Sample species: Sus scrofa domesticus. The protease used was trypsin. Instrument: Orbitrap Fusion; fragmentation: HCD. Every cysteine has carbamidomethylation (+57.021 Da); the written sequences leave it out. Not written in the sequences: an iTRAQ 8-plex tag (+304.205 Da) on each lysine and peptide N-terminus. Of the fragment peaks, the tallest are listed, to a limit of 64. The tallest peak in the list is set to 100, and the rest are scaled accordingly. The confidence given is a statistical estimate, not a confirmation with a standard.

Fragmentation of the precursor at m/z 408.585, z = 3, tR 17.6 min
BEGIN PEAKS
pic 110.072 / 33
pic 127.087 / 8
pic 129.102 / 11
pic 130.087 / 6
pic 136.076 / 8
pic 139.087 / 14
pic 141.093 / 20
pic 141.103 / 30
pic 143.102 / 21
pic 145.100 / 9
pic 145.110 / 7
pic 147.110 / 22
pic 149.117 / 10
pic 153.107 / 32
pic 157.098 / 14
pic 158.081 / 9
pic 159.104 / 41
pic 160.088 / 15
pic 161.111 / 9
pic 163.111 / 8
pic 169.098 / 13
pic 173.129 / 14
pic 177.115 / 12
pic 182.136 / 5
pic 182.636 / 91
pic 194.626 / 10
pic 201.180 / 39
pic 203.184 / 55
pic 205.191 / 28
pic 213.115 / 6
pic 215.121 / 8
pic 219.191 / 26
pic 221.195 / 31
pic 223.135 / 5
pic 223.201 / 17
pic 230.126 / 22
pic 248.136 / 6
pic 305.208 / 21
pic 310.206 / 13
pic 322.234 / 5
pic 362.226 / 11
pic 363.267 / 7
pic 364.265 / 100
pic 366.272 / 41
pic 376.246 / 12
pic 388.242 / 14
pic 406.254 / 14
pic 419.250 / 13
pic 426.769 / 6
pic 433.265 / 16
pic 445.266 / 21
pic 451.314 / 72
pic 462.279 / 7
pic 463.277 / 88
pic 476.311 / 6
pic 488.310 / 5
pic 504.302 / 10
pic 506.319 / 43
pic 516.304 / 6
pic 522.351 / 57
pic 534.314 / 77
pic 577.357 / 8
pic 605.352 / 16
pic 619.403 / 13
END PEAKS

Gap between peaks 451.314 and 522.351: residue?
Gap of 71.037 observed, consistent with residue mass 71.037 for alanine (A).

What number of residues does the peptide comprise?
Number of residues: 7.

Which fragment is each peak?
y1 = 451.314, y2 = 522.351, y3 = 619.403, y3++ = 310.206, b1 = 406.254, b2 = 463.277, b3 = 534.314, b4 = 605.352, b2-H2O = 445.266, b3-H2O = 516.304, a3 = 506.319, a4 = 577.357, cleaved tag = 305.208

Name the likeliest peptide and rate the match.
TGAAPAK
Confidence in the match: highly likely

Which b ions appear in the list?
b1, b2, b3 and b4.

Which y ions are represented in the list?
y1, y2 and y3.

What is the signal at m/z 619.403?
Assignment for m/z 619.403: y3, i.e. the last 3 residues (PAK), charge 1+.